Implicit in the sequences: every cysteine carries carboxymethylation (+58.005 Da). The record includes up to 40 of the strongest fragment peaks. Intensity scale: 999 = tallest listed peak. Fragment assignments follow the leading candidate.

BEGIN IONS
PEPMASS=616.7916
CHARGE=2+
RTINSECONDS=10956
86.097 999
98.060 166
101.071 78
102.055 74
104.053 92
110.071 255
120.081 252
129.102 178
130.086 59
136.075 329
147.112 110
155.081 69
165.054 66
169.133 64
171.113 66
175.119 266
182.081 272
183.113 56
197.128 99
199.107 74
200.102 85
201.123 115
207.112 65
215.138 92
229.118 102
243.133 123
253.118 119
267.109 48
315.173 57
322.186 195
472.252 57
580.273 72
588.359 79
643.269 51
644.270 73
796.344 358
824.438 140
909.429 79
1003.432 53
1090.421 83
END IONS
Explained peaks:
  86.097 immonium L/I
  102.055 immonium E
  110.071 immonium H
  136.075 immonium Y
  182.081 y1
  201.123 int. DI-CO
  215.138 int. IE-CO
  229.118 int. DI
  243.133 int. IE
  253.118 y2
  267.109 b2
  580.273 b5
  796.344 b7
  909.429 b8
Hits:
#1 HEAIETDIAAY, 0.99
PTMs: none; Molecular formula: C54H81N13O20; Calculated monoisotopic mass: 1231.5721 Da; Precursor mass error: -2.8 ppm; Matched intensity: 54%; Bond coverage: 6 of 10; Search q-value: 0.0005; Observed mass: 1231.569 Da; Specificity: one end was not made by the enzyme; Order not shown by the fragments: H1-E2, A3-E5, T6-D7

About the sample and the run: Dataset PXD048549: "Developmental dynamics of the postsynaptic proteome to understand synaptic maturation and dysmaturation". The study covers Callithrix jacchus and Mus musculus. The sample: health: normal; time: adult; extract: postsynaptic density fraction. Cleavage enzyme: trypsin. Instrument: Q Exactive HF-X; fragmentation: HCD.